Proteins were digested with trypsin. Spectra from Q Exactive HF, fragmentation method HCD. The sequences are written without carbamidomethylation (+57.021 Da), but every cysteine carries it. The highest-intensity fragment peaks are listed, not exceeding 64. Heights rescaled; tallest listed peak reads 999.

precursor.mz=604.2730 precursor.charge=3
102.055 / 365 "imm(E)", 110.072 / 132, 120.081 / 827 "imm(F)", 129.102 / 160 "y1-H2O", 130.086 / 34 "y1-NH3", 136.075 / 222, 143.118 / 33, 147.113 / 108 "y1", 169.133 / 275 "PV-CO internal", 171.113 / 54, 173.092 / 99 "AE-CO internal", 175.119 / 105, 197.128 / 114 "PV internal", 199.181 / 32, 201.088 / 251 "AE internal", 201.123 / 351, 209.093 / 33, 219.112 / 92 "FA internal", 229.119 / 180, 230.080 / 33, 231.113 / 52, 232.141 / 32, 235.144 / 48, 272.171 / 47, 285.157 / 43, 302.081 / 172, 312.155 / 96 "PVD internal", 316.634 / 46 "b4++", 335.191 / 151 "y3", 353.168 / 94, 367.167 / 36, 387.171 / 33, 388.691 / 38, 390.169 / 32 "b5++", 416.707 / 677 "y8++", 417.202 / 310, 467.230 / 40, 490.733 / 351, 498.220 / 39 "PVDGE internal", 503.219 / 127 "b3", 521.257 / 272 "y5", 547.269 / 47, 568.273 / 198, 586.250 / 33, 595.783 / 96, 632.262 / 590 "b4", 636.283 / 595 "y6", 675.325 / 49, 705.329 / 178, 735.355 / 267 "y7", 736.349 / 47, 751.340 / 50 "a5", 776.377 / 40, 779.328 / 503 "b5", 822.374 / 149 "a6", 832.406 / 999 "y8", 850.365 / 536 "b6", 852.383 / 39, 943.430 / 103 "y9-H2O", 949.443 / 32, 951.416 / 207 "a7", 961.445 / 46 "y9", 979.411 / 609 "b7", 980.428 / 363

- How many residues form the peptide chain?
  It contains 15 residues.

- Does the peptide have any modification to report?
  Negative.

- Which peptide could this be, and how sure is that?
  RWCEFAEPVDGESTK
Estimated confidence: 0.99
Lower-ranked matches: none found

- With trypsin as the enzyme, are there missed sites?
  Total missed: 1 (after R1).